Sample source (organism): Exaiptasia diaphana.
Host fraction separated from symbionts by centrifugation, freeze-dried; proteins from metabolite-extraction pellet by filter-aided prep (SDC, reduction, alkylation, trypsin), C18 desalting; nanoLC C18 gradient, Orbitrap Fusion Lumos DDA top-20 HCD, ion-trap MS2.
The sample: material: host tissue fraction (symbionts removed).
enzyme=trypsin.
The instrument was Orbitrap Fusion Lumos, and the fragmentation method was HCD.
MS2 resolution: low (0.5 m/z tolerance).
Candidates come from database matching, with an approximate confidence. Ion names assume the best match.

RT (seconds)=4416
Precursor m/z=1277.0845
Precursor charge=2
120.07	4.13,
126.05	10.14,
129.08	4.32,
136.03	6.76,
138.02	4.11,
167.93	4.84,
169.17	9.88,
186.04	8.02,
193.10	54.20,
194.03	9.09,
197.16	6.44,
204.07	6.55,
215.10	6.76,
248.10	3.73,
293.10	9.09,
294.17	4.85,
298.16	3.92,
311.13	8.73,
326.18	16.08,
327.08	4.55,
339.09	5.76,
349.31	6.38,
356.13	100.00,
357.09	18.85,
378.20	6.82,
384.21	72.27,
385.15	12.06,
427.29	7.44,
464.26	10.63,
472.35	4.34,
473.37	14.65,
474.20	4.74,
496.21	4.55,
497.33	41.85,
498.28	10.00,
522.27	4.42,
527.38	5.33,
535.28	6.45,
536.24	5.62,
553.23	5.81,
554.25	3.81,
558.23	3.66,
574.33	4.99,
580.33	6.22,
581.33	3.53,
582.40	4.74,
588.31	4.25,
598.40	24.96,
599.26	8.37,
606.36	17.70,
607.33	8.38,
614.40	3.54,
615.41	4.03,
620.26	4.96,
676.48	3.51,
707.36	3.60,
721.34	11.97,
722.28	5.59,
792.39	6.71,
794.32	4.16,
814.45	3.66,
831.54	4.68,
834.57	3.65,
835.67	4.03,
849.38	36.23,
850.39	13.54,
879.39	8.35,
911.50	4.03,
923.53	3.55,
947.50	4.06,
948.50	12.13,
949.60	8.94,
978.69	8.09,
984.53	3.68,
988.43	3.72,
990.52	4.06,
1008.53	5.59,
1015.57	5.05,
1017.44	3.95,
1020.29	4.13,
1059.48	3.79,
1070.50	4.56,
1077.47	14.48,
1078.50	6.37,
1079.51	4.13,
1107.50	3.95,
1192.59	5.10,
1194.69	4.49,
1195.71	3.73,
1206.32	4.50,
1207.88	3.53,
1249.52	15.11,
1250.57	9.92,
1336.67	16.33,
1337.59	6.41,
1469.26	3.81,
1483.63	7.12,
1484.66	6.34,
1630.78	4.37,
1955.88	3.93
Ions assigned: 248.10 is y2 +TK, 349.31 is y3 +T, 464.26 is y4 +D, 535.28 is y5 +A, 606.36 is y6 +A, 721.34 is y7 +D, 792.39 is y8 +A, 849.38 is y9 +G, 948.50 is y10 +V, 1077.47 is y11 +E, 1192.59 is y12 +D, 1249.52 is y13 +G, 1336.67 is y14 +S, 1483.63 is y15 +F, 1630.78 is y16 +F, 1955.88 is y19 +PVE, 978.69 is y19^2, 384.21 is b2 +(cam)-YY, 497.33 is b3 +L, 598.40 is b4 +T, 794.32 is b6 +PV, 923.53 is b7 +E, 1070.50 is b8 +F, 129.08 is y1-18, 831.54 is y9-18, 1059.48 is y11-18, 580.33 is b4-18, 193.10 is a1, 356.13 is a2, 120.07 is immonium F, 136.03 is immonium Y, 385.15 is b2+i, 498.28 is b3+i, 599.26 is b4+i, 607.33 is y6+i, 722.28 is y7+i, 850.39 is y9+i, 949.60 is y10+i, 1078.50 is y11+i, 1250.57 is y13+i, 1337.59 is y14+i, 1484.66 is y15+i
Likeliest peptide: (cam)-YYLTPVEFFSGDEVGADAADTTK (prob. 75%)